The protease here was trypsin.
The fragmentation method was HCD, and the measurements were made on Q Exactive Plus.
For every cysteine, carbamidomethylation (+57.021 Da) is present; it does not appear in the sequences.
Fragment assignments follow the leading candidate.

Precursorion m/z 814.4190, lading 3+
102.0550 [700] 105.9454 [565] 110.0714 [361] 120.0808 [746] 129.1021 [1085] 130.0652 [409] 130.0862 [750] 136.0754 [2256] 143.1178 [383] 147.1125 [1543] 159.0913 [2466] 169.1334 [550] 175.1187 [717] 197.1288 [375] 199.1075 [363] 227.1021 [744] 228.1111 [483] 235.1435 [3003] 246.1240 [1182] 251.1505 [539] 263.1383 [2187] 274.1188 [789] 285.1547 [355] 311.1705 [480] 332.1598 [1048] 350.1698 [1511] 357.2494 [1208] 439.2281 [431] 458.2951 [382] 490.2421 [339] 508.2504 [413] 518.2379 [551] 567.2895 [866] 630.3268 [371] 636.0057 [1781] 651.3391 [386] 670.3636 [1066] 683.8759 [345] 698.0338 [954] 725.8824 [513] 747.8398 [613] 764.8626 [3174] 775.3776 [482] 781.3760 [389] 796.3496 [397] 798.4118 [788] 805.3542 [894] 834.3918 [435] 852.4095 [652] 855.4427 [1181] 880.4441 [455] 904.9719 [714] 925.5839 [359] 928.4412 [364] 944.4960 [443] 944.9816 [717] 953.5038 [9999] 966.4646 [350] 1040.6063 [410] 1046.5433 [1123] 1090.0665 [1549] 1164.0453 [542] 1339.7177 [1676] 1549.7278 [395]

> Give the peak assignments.
147.1125 -> y1, 357.2494 -> y3, 458.2951 -> y4, 925.5839 -> y8, 1040.6063 -> y9, 1339.7177 -> y12, 670.3636 -> y12^2, 855.4427 -> y15^2, 904.9719 -> y16^2, 953.5038 -> y17^2, 1046.5433 -> y18^2, 698.0338 -> y18^3, 1090.0665 -> y19^2, 263.1383 -> b2, 350.1698 -> b3, 129.1021 -> y1-18, 130.0862 -> y1-17, 725.8824 -> y13-17^2, 944.4960 -> y17-18^2, 944.9816 -> y17-17^2, 332.1598 -> b3-18, 518.2379 -> b4-18, 235.1435 -> a2, 169.1334 -> int. PV-28, 197.1288 -> int. PV, 199.1075 -> int. PT, 246.1240 -> int. SW-28, 274.1188 -> int. SW, 311.1705 -> int. PVN, 439.2281 -> int. PVNQ, 567.2895 -> int. PVNQQ, 136.0754 -> imm. Y, 159.0913 -> imm. W

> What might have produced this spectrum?
VYSWPVNQQPSDDRPTITPIK
Match confidence: very strong